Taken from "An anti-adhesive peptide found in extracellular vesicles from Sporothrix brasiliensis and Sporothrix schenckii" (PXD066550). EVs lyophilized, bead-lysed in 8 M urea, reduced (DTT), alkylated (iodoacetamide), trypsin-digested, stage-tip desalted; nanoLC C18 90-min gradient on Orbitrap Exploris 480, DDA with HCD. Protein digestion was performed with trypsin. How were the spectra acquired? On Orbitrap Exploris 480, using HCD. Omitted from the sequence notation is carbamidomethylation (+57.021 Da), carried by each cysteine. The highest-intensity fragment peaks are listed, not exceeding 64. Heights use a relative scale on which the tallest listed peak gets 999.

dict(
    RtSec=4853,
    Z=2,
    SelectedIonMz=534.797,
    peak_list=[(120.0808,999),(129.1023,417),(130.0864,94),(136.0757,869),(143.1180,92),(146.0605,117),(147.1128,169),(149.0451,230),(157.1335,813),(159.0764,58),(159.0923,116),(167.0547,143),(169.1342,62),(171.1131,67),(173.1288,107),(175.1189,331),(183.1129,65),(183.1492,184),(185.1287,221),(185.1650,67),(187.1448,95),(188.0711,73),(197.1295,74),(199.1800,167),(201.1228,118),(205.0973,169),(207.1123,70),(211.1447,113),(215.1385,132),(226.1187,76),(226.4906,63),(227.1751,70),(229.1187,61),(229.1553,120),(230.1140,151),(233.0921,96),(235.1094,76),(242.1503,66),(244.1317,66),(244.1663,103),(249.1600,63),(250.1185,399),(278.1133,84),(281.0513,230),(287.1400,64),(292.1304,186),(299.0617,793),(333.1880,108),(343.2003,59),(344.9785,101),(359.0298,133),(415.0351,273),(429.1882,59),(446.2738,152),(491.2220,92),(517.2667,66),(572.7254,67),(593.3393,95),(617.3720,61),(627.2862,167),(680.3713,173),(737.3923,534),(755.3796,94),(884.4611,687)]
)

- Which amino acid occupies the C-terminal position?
  R, arginine.

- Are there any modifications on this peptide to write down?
  No modifications to list.

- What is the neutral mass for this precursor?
  Computed: 1067.579 Da. Method: (m/z − 1.00728) × 2.

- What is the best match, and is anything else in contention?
  AIFGSFLASR
Certainty: 99%
Runners-up: none found

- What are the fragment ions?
  120.0808: imm(F); 157.1335: a2; 884.4611: y8; 737.3923: y7; 175.1189: y1; 185.1287: b2; 292.1304: int(FGS); 680.3713: y6; 446.2738: y4; 333.1880: y3; 593.3393: y5

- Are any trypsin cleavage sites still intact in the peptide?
  No missed cleavages.

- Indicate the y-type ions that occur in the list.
  y1, y3, y4, y5, y6, y7 and y8.

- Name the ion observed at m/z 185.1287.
  Identity of m/z 185.1287: b2 - the first 2 residues (AI), charge 1+.

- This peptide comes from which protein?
  NAD-specific glutamate dehydrogenase (GDH2, A0ABP0B150, Sporothrix eucalyptigena), residues 980 to 989 (shared; other genes: 1).